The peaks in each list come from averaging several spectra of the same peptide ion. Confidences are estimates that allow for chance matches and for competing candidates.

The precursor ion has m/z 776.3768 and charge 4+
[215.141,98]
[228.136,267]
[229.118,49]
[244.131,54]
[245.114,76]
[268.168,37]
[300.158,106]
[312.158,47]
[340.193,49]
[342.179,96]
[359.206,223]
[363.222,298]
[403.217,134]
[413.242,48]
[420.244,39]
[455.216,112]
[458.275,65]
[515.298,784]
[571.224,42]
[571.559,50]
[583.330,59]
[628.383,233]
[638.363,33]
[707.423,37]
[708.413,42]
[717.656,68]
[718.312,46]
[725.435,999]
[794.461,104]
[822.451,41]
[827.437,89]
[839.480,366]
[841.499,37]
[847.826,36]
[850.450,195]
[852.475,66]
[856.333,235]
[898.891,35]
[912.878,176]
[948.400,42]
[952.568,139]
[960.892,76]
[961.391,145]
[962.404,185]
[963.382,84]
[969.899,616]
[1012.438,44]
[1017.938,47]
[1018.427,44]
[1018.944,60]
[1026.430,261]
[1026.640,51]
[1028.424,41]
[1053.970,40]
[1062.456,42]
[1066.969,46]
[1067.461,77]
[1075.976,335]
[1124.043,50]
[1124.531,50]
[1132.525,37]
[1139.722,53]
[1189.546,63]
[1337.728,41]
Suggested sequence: INPIEDMPYDENGTPVDIVLNPLGVPSR + a potassium ion in place of a proton (+37.956 Da) (site open)
Reliability: good
Alternatives: none
Protein match: DNA-directed RNA polymerase subunit beta (rpoB, P0A8V2) | Residues: 1079-1106 | Organism: Escherichia coli
Explained peaks: 359.206 -> y3, 458.275 -> y4, 515.298 -> y5, 628.383 -> y6, 725.435 -> y7, 363.222 -> y7++, 839.480 -> y8, 420.244 -> y8++, 952.568 -> y9, 228.136 -> b2, 342.179 -> y3-NH3, 707.423 -> y7-H2O, 708.413 -> y7-NH3, 822.451 -> y8-NH3, 229.118 -> DI internal, 268.168 -> PLG internal, 312.158 -> PVD internal, 340.193 -> PIE internal, 455.216 -> PIED internal

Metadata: The sample was obtained from Escherichia coli. Fragmentation by HCD.